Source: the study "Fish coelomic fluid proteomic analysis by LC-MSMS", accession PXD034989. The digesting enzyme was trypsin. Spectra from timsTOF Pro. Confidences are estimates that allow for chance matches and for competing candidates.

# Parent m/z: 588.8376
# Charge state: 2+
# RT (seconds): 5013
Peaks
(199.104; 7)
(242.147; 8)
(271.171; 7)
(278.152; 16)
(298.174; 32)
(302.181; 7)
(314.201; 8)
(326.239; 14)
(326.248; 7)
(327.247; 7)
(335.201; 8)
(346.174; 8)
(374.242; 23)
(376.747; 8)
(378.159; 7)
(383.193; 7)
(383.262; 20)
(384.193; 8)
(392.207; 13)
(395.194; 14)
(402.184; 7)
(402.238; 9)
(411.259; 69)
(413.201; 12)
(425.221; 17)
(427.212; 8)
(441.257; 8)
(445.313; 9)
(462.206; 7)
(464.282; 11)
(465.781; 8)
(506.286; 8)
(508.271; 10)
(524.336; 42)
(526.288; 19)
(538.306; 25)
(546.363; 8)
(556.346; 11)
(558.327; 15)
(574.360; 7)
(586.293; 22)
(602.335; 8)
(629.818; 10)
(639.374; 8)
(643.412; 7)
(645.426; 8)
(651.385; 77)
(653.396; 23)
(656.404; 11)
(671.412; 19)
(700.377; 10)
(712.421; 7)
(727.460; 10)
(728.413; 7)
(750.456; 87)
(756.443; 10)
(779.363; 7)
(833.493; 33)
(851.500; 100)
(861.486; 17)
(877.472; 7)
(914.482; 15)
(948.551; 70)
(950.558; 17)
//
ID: IDPTVLIFMK (confidence 0.99)
Elemental formula: C56H93N11O14S
Monoisotopic mass: 1175.6624 Da
Precursor mass error: -1.5 ppm
Explained intensity: 56%
Backbone bonds with an ion: 7 of 9
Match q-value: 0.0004
Neutral mass: 1175.661 Da
Fragment annotation: y2+ (278.152); a3+ (298.174); LIF internal (374.242); PTVL internal (411.259); DPTV internal (413.201); y3+ (425.221); b4+ (427.212); y8-H2O++ (465.781); b5-H2O+ (508.271); b5+ (526.288); y4+ (538.306); b6+ (639.374); y5+ (651.385); PTVLIF internal (671.412); y6+ (750.456); y7-H2O+ (833.493); y7+ (851.500); y8+ (948.551)